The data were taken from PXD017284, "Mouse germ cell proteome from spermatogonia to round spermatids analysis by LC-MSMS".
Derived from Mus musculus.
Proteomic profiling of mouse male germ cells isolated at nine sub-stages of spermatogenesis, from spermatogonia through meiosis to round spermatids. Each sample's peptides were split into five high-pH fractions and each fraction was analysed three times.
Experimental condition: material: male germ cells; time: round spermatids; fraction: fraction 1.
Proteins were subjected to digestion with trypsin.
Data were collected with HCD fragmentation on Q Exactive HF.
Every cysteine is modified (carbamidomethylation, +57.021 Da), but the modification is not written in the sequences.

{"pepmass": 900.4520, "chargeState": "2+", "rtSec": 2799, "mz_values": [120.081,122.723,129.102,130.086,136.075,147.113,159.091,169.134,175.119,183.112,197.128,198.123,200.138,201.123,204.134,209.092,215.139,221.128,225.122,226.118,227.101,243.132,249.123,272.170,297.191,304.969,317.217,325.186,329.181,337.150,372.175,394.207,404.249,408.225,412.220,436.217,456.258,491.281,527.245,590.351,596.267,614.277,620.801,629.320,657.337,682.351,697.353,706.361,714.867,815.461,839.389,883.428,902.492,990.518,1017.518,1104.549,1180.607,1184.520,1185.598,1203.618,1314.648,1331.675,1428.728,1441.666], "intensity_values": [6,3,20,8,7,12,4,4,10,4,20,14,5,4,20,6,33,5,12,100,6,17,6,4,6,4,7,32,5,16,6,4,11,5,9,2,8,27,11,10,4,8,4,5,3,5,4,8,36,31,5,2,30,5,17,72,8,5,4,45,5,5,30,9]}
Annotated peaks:
- y1-H2O, 129.10
- y1-NH3, 130.09
- y1, 147.11
- internal-SL-H2O, 183.11
- internal-PQ-CO, 198.12
- internal-SL, 201.12
- y2, 204.13
- internal-EP-H2O, 209.09
- a2, 215.14
- b2-H2O, 225.12
- internal-PQ, 226.12
- internal-EP, 227.10
- b2, 243.13
- y3, 317.22
- internal-PQV, 325.19
- b3, 372.18
- y4, 404.25
- internal-PQVS, 412.22
- y5, 491.28
- internal-PQVSD, 527.25
- y6, 590.35
- internal-PQVSDS, 614.28
- y13-H2O^2+, 657.34
- y14-NH3^2+, 706.36
- y14^2+, 714.87
- y8, 815.46
- y9, 902.49
- y10, 1017.52
- y11, 1104.55
- y12-H2O, 1185.60
- y12, 1203.62
- y13-NH3, 1314.65
- y13, 1331.68
- y14, 1428.73
Call: ELEPQVSDSPQVSSLGK
Conf.: 99%
Error: -3.0 ppm; Share of listed intensity explained: 78%; Cleavages seen: 14 of 16; Organism: Mus musculus; Order not fixed by the main ion series: E1-L2, P10-Q11